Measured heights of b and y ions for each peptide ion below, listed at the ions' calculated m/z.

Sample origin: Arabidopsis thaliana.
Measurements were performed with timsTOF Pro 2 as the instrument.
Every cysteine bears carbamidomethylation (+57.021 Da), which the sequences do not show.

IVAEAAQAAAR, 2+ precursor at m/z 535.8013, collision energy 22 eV
317.193 724 <y3>
388.230 632 <y4>
413.239 224 <b4>
587.326 744 <y6>
658.363 907 <y7>
754.409 734 <b8>
787.406 856 <y8>
825.446 877 <b9>
858.443 662 <y9>
957.511 999 <y10>

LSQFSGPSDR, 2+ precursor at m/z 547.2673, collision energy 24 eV
329.182 698 <b3>
474.231 999 <y4>
531.252 591 <y5>
618.284 431 <y6>
765.353 567 <y7>
893.411 633 <y8>
980.443 579 <y9>

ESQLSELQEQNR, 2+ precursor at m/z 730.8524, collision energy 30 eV
417.220 223 <y3>
458.225 791 <b4>
545.257 435 <b5>
546.263 371 <y4>
674.299 203 <b6>
674.322 999 <y5>
787.383 777 <b7>
787.406 430 <y6>
916.448 648 <y7>
1003.480 366 <y8>
1044.484 49 <b9>
1116.564 430 <y9>

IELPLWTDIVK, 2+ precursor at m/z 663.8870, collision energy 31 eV
243.134 948 <b2>
356.218 652 <b3>
474.292 940 <y4>
575.340 567 <y5>
761.419 898 <y6>
874.503 517 <y7>
968.509 533 <b8>
971.556 999 <y8>
1084.640 991 <y9>
1213.683 830 <y10>

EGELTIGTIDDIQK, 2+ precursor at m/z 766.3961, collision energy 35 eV
316.114 999 <b3>
530.246 318 <b5>
618.309 414 <y5>
731.393 584 <y6>
832.441 192 <y7>
889.463 377 <y8>
1002.547 540 <y9>
1103.594 385 <y10>
1216.678 414 <y11>